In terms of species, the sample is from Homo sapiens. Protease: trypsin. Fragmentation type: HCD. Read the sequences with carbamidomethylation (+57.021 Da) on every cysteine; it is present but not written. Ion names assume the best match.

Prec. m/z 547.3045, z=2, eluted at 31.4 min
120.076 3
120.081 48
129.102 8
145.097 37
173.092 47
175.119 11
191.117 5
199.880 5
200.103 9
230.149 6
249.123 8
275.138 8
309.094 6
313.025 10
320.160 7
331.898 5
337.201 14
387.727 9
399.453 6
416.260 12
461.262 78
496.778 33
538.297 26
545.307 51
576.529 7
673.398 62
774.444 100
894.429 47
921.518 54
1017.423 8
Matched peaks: 175.119 (y(1)), 416.260 (y(3)), 545.307 (y(4)), 673.398 (y(5)), 337.201 (y(5)(2+)), 774.444 (y(6)), 387.727 (y(6)(2+)), 921.518 (y(7)), 461.262 (y(7)(2+)), 496.778 (y(8)(2+)), 173.092 (b(2)), 320.160 (b(3)), 145.097 (a(2)), 538.297 (precursor-H2O(2+)), 230.149 (internal TK), 249.123 (internal FT), 120.081 (Imm-F)
Peptide matches:
- TAFTKEQLR, probability 70%
- TAFTKEQIR, probability 30%
Precursor neutral mass: 1092.594 Da